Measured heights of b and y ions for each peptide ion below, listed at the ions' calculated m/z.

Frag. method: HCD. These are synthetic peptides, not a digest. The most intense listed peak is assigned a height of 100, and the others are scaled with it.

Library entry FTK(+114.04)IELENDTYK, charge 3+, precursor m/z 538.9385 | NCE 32
147.113 [37] = y1, 249.123 [26] = b2, 310.176 [37] = y2, 411.224 [33] = y3, 491.261 [21] = b3, 526.251 [28] = y4
604.345 [20] = b4, 640.294 [98] = y5, 683.846 [11] = y10++, 733.388 [38] = b5, 769.336 [100] = y6, 846.472 [10] = b6
882.420 [56] = y7, 1011.463 [48] = y8, 1124.547 [27] = y9

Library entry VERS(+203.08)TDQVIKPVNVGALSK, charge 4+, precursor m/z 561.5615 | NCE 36
147.113 [20] = y1, 229.118 [2] = b2, 234.145 [38] = y2, 347.229 [10] = y3, 385.219 [4] = b3, 418.266 [6] = y4
442.764 [16] = y9++, 475.287 [25] = y5, 506.811 [12] = y10++, 574.356 [10] = y6, 676.917 [5] = y13++, 715.390 [1] = y18+++
787.467 [7] = y8, 884.520 [100] = y9, 1012.615 [23] = y10, 1125.699 [6] = y11

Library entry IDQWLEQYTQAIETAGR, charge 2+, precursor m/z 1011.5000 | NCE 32
175.119 [22] = y1, 229.118 [15] = b2, 232.140 [14] = y2, 303.178 [12] = y3, 357.177 [65] = b3, 404.225 [35] = y4
533.268 [37] = y5, 543.256 [37] = b4, 646.352 [33] = y6, 656.340 [22] = b5, 717.389 [37] = y7, 785.383 [11] = b6
845.448 [23] = y8, 913.441 [9] = b7, 946.495 [65] = y9, 1109.559 [70] = y10, 1237.617 [60] = y11, 1366.660 [100] = y12
1479.744 [52] = y13, 1665.823 [17] = y14

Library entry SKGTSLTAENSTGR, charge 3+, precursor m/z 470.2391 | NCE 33
175.119 [8] = y1, 210.614 [1] = y4++, 216.134 [10] = b2, 232.140 [19] = y2, 267.635 [1] = y5++, 273.156 [1] = b3
333.188 [26] = y3, 338.187 [5] = b7++, 367.675 [1] = y7++, 374.203 [4] = b4, 420.220 [53] = y4, 438.227 [2] = b9++
461.235 [14] = b5, 495.249 [2] = b10++, 534.263 [100] = y5, 574.320 [27] = b6, 597.291 [1] = y12++, 663.306 [59] = y6
675.367 [16] = b7, 734.343 [39] = y7, 746.404 [15] = b8, 835.390 [12] = y8, 875.447 [7] = b9

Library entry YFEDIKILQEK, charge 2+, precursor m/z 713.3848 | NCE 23
147.113 [24] = y1, 276.155 [34] = y2, 311.139 [73] = b2, 404.214 [28] = y3, 440.182 [22] = b3, 493.798 [9] = y8++
517.298 [39] = y4, 555.209 [57] = b4, 558.319 [100] = y9++, 630.382 [47] = y5, 631.853 [78] = y10++, 668.293 [45] = b5
758.477 [95] = y6, 796.388 [7] = b6, 871.561 [49] = y7, 909.472 [34] = b7, 986.588 [52] = y8, 1022.556 [25] = b8
1115.631 [89] = y9, 1150.614 [24] = b9, 1279.657 [21] = b10

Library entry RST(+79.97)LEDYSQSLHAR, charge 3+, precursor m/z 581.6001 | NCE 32
175.119 [16] = y1, 192.111 [11] = y3++, 244.140 [15] = b2, 246.156 [21] = y2, 248.653 [5] = y4++, 292.169 [10] = y5++
356.198 [6] = y6++, 383.215 [50] = y3, 399.714 [10] = y7++, 425.154 [4] = b3, 481.246 [6] = y8++, 496.299 [37] = y4
516.705 [7] = b8++, 538.238 [5] = b4, 583.331 [100] = y5, 667.281 [15] = b5, 711.390 [52] = y6, 782.308 [79] = b6
798.422 [49] = y7, 961.485 [17] = y8, 1032.403 [5] = b8, 1076.512 [6] = y9

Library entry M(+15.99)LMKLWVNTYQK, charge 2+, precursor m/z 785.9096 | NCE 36
147.113 [55] = y1, 261.127 [100] = b2, 275.171 [29] = y2, 392.167 [81] = b3, 438.235 [40] = y3, 539.282 [22] = y4
633.346 [23] = b5, 653.325 [52] = y5, 752.394 [47] = y6, 819.426 [11] = b6, 918.494 [7] = b7, 938.473 [74] = y7
1051.557 [59] = y8, 1179.652 [29] = y9, 1310.693 [9] = y10

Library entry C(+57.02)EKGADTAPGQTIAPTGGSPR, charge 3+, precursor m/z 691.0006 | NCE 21
175.119 [1] = y1, 272.172 [2] = y2, 290.081 [1] = b2, 336.177 [26] = y7++, 371.696 [11] = y8++, 417.177 [2] = b8++
428.238 [2] = y9++, 473.247 [3] = y5, 478.762 [3] = y10++, 494.214 [2] = b10++, 542.791 [3] = y11++, 546.234 [2] = b5
558.243 [10] = b11++, 574.294 [2] = y6, 608.767 [39] = b12++, 619.828 [68] = y13++, 655.347 [4] = y14++, 665.309 [26] = b13++
671.347 [100] = y7, 700.827 [45] = b14++, 742.384 [79] = y8, 762.309 [3] = b7, 833.346 [60] = b8, 855.468 [26] = y9
900.415 [2] = b19++, 956.516 [14] = y10, 987.420 [3] = b10, 1084.575 [1] = y11, 1115.479 [4] = b11, 1141.596 [3] = y12
1216.526 [5] = b12, 1238.649 [2] = y13, 1329.610 [4] = b13, 1400.647 [6] = b14

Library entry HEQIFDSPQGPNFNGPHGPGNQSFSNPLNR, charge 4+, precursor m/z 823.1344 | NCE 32
175.119 [19] = y1, 250.153 [11] = y4++, 267.109 [30] = b2, 289.162 [9] = y2, 307.174 [2] = y5++, 328.164 [4] = b5++
385.677 [2] = b6++, 395.167 [32] = b3, 402.246 [7] = y3, 429.193 [8] = b7++, 477.719 [5] = b8++, 499.299 [73] = y4
508.251 [74] = b4, 541.749 [2] = b9++, 570.259 [18] = b10++, 613.342 [28] = y5, 618.786 [2] = b11++, 655.320 [32] = b5
665.829 [3] = y12++, 686.314 [4] = b19+++, 694.339 [10] = y13++, 700.374 [63] = y6, 717.675 [10] = y20+++, 736.682 [5] = y21+++
749.341 [4] = b13++, 762.869 [15] = y14++, 770.347 [63] = b6, 806.363 [17] = b14++, 811.395 [15] = y15++, 811.720 [13] = y23+++
839.906 [27] = y16++, 847.442 [43] = y7, 857.379 [100] = b7, 896.927 [29] = y17++, 934.474 [41] = y8, 954.432 [5] = b8
970.462 [25] = y18++, 1027.483 [15] = y19++, 1062.533 [9] = y9, 1076.009 [59] = y20++, 1082.490 [26] = b9, 1104.520 [63] = y21++
1114.499 [3] = b21++, 1139.512 [19] = b10, 1168.549 [4] = y22++, 1176.576 [3] = y10, 1217.076 [5] = y23++, 1330.650 [19] = y12
1387.671 [29] = y13, 1621.783 [3] = y15, 1678.804 [3] = y16

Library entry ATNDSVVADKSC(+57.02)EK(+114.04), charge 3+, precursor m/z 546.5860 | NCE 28
173.092 [55] = b2, 261.156 [36] = y1, 390.198 [6] = y2, 402.162 [9] = b4, 476.214 [12] = y7++, 489.194 [4] = b5
525.748 [33] = y8++, 550.229 [4] = y3, 575.282 [12] = y9++, 588.262 [7] = b6, 618.798 [28] = y10++, 637.261 [13] = y4
676.312 [60] = y11++, 733.333 [100] = y12++, 765.356 [9] = y5, 783.857 [25] = y13++, 880.383 [25] = y6, 951.420 [73] = y7
1050.488 [58] = y8, 1149.557 [8] = y9

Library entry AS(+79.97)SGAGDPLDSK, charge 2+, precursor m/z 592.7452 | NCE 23
147.113 [8] = y1, 234.145 [33] = y2, 239.043 [15] = b2, 349.172 [17] = y3, 454.133 [4] = b5, 473.727 [9] = y10++
559.309 [100] = y5, 626.182 [9] = b7, 674.336 [15] = y6, 731.357 [78] = y7, 802.394 [17] = y8, 859.416 [33] = y9
946.448 [22] = y10, 951.346 [4] = b10